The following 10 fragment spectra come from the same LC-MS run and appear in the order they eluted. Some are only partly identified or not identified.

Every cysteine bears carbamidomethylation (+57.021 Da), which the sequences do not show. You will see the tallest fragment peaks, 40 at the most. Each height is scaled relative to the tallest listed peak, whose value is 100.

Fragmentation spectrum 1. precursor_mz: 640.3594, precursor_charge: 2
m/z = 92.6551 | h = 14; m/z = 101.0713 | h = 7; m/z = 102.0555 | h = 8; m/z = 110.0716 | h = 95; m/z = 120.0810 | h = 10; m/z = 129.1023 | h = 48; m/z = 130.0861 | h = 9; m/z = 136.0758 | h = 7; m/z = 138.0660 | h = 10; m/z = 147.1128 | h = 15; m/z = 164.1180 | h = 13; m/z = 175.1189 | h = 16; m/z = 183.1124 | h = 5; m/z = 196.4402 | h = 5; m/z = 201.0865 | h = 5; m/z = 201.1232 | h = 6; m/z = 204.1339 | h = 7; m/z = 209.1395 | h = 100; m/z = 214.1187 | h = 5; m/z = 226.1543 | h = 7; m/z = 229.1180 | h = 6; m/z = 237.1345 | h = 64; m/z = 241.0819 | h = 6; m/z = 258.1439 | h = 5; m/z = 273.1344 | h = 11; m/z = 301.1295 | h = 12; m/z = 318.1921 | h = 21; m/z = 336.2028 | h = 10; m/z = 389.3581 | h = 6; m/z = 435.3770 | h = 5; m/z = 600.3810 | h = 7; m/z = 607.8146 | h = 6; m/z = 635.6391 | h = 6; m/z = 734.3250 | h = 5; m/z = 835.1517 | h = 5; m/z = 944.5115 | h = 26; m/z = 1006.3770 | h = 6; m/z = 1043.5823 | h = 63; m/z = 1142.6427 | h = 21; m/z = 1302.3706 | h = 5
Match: HVVTNEVVVQR - very strong
Modified residues: none | Backbone bonds with an ion: 5 of 10 | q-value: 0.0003 | Precursor neutral mass: 1278.704 Da
Peak labels:
- 209.1395: a2
- 110.0716: imm H
- 237.1345: b2
- 1043.5823: y9
- 944.5115: y8
- 318.1921: b3-H2O
- 1142.6427: y10
- 175.1189: y1
- 336.2028: b3
- 102.0555: imm E
- 600.3810: y5
- 101.0713: imm Q
- 201.1232: int VT
- 229.1180: int EV
- 183.1124: int VT-H2O

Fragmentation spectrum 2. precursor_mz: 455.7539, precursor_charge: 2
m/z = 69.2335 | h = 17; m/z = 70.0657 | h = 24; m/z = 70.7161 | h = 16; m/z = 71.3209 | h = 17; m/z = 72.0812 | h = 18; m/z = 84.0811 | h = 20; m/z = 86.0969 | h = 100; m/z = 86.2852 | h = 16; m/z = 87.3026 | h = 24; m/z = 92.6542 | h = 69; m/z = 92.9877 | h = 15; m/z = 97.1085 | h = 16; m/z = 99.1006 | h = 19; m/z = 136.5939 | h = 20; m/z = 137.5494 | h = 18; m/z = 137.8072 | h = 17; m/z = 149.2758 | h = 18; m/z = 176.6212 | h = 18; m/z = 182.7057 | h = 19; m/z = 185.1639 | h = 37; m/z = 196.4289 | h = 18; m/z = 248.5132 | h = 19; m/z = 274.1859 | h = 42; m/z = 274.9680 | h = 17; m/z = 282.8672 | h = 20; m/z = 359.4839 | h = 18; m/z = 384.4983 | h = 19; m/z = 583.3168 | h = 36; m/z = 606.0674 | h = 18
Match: IVDPPDVR - strong
Modified residues: none | Backbone bonds with an ion: 2 of 7 | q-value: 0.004 | Precursor neutral mass: 909.493 Da
Peak labels:
- 86.0969: imm L/I
- 274.1859: y2
- 185.1639: a2
- 583.3168: y5
- 70.0657: imm P
- 72.0812: imm V

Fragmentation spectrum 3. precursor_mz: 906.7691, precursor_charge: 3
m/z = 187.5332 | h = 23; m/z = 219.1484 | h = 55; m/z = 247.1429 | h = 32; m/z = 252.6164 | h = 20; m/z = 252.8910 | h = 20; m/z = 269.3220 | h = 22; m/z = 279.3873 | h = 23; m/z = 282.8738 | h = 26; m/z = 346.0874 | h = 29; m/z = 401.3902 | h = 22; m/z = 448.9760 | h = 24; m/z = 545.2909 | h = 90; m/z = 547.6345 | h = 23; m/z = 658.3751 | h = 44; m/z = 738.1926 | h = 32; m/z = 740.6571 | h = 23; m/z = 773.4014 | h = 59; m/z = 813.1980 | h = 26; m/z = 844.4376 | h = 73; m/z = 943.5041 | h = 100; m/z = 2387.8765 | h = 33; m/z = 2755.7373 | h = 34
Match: VFSEKPANSEELDDDVVADLPAETK - strong
Modified residues: none | Backbone bonds with an ion: 6 of 24 | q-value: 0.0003 | Precursor neutral mass: 2717.285 Da
Peak labels:
- 943.5041: y9
- 545.2909: y5
- 844.4376: y8
- 773.4014: y7
- 219.1484: a2
- 658.3751: y6
- 247.1429: b2
- 346.0874: int DDD

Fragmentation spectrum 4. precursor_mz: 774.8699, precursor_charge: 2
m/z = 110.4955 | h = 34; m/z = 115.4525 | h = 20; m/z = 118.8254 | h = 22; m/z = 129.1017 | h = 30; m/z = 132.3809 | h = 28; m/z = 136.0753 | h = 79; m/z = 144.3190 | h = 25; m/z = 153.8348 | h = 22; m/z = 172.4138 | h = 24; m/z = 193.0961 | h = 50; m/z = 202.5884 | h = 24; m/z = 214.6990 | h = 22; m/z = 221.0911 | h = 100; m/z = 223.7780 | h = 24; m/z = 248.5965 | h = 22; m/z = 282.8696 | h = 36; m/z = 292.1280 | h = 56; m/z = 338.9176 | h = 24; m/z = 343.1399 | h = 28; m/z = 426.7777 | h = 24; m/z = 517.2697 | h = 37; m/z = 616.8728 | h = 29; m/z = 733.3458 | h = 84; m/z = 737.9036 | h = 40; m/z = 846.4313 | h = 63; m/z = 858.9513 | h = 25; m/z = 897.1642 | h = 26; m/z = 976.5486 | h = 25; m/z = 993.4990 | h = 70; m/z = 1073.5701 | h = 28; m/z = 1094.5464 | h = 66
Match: GYAYTFITDDQVR - very strong
Modified residues: none | Backbone bonds with an ion: 7 of 12 | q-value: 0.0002 | Precursor neutral mass: 1547.725 Da
Peak labels:
- 221.0911: b2
- 733.3458: y6
- 136.0753: imm Y
- 993.4990: y8
- 1094.5464: y9
- 846.4313: y7
- 292.1280: b3
- 193.0961: a2
- 517.2697: y4

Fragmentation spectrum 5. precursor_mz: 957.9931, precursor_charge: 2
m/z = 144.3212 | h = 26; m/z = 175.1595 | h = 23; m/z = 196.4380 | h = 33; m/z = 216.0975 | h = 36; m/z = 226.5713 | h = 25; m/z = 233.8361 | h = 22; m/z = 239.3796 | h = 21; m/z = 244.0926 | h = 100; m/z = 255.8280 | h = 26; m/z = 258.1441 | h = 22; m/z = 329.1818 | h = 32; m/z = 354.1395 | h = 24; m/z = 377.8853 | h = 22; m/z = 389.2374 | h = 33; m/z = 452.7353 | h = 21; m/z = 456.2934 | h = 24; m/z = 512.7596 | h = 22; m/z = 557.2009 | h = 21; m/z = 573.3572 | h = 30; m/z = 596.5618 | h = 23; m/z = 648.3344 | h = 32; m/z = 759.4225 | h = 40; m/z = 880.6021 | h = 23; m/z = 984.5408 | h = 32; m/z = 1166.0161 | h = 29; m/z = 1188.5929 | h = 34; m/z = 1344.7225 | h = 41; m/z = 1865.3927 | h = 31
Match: DQSQLTNQQLADAIIEK - strong
Modified residues: none | Backbone bonds with an ion: 4 of 16 | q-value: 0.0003 | Precursor neutral mass: 1913.972 Da
Peak labels:
- 244.0926: b2
- 759.4225: y7
- 216.0975: a2
- 389.2374: y3
- 329.1818: int SQL
- 573.3572: y5
- 258.1441: y2-H2O

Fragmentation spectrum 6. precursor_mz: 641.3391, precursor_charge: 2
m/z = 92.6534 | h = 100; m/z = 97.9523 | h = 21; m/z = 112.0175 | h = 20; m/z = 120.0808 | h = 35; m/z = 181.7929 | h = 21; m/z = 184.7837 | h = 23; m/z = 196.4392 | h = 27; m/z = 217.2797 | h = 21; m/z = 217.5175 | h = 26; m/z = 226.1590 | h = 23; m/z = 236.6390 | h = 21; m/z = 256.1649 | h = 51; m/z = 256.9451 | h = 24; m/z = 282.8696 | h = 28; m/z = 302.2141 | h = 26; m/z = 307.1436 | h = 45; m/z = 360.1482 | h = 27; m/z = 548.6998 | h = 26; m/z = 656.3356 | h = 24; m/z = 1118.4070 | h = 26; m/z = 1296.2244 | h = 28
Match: AALVFTCLVCK - weak
Precursor neutral mass: 1280.664 Da
Peak labels:
- 256.1649: b3
- 307.1436: y2
- 120.0808: imm F

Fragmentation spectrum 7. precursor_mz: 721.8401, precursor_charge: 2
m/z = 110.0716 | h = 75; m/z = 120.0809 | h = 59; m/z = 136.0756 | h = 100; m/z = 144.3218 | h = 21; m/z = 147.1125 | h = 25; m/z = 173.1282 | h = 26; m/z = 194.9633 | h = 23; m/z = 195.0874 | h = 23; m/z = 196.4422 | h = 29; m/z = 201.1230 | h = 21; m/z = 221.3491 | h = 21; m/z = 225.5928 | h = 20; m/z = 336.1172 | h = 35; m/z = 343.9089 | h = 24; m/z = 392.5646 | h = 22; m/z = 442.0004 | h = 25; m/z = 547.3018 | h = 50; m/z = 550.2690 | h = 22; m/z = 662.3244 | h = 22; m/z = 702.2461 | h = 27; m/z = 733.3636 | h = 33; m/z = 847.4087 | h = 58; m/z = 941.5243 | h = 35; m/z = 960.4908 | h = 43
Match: FGYDINADVLCR - strong
Modified residues: only the fixed ones | Backbone bonds with an ion: 5 of 11 | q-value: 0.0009 | Precursor neutral mass: 1441.666 Da
Peak labels:
- 136.0756: imm Y
- 120.0809: imm F
- 847.4087: y7
- 547.3018: y4
- 960.4908: y8
- 336.1172: int GYD
- 733.3636: y6
- 662.3244: y5

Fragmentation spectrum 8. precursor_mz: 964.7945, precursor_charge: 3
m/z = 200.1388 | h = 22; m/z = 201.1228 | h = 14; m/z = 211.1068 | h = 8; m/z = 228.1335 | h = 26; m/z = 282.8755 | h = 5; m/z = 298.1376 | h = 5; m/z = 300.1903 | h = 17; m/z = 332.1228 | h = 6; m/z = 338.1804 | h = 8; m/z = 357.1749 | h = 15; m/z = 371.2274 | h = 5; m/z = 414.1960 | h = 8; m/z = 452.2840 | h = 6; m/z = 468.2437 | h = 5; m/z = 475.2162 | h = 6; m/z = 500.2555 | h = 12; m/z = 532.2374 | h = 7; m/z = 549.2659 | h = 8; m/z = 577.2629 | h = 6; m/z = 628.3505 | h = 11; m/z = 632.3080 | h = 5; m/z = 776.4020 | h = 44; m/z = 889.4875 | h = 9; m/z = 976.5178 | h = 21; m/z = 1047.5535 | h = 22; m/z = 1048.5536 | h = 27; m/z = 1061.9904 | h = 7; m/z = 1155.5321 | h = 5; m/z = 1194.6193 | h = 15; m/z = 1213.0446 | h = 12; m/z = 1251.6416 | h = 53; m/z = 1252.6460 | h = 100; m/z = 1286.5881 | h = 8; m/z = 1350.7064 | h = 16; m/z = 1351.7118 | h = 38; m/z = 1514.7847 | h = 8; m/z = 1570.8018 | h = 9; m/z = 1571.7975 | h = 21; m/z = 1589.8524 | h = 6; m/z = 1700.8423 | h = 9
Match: SIVAVDWSTQTMSSLAEVDEDKPNNR - weak
Precursor neutral mass: 2891.362 Da
Peak labels:
- 300.1903: b3
- 201.1228: b2
- 500.2555: y4
- 628.3505: y5
- 1286.5881: y11
- 452.2840: b5-H2O
- 371.2274: b4
Probable second peptide in the scan: NLEGYVGFASLPNQVYR (2+), giving b2 228.1335, y2 338.1804, b3 357.1749, b4 414.1960, b5 577.2629, y6 776.4020, y7 889.4875, y8 976.5178, y9 1047.5535, y10 1194.6193, y11 1251.6416, y12 1350.7064, y14 1570.8018

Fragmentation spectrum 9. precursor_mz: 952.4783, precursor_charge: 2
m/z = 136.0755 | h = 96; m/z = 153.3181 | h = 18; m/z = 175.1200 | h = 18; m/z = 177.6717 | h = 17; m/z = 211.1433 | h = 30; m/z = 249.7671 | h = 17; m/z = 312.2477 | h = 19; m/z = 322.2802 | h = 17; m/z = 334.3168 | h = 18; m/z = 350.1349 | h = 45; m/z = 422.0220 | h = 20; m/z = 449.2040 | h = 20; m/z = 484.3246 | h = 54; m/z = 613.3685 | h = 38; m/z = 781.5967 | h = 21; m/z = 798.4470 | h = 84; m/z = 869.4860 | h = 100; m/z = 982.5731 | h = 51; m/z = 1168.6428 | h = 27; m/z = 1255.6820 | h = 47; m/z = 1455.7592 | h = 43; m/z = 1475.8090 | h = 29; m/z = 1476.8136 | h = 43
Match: DAYVAESWLAGQEPLVR - very strong
Modified residues: none | Backbone bonds with an ion: 10 of 16 | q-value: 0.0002 | Precursor neutral mass: 1902.942 Da
Peak labels:
- 869.4860: y8
- 136.0755: imm Y
- 798.4470: y7
- 484.3246: y4
- 982.5731: y9
- 1255.6820: y11
- 350.1349: b3
- 1455.7592: y13
- 613.3685: y5
- 211.1433: int PL
- 1168.6428: y10
- 449.2040: b4
- 175.1200: y1

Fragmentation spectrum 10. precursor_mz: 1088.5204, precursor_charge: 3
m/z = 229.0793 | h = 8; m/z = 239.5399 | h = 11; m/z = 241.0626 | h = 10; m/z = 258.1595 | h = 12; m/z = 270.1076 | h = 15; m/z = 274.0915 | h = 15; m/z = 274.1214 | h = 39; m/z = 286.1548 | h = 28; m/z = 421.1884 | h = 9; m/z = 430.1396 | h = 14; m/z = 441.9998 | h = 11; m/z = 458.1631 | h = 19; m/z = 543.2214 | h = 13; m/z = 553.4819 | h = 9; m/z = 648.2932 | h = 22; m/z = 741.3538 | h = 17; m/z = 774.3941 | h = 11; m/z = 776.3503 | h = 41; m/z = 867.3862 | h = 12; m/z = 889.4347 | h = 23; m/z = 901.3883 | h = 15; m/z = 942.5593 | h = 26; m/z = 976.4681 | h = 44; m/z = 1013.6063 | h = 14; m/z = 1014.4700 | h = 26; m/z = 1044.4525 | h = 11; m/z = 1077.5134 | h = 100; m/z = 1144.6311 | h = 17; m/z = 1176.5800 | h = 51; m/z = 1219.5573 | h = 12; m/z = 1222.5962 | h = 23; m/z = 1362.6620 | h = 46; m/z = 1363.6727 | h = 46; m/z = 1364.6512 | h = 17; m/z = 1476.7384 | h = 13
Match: ICPGDPNFIGFINNNDIWVTSIQTNEER - strong
Modified residues: only the fixed ones | Backbone bonds with an ion: 11 of 27 | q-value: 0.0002 | Precursor neutral mass: 3262.539 Da
Peak labels:
- 1077.5134: y9
- 1176.5800: y10
- 1363.6727: y11 13C
- 1362.6620: y11
- 976.4681: y8
- 776.3503: y6
- 274.1214: b2
- 286.1548: int WV
- 1014.4700: b9
- 889.4347: y7
- 648.2932: y5
- 458.1631: int NNND
- 270.1076: int PGD
- 901.3883: b8
- 430.1396: int CPGD
- 543.2214: b5
- 258.1595: int WV-CO

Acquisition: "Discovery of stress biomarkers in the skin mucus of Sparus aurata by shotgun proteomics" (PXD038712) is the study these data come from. The sample derives from Sparus aurata. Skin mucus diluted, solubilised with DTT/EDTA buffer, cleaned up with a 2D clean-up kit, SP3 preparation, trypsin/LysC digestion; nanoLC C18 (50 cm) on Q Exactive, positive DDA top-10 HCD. Experimental condition: material: skin mucus; treatment: hypoxia. Enzyme: trypsin. Measurements were performed with Q Exactive as the instrument.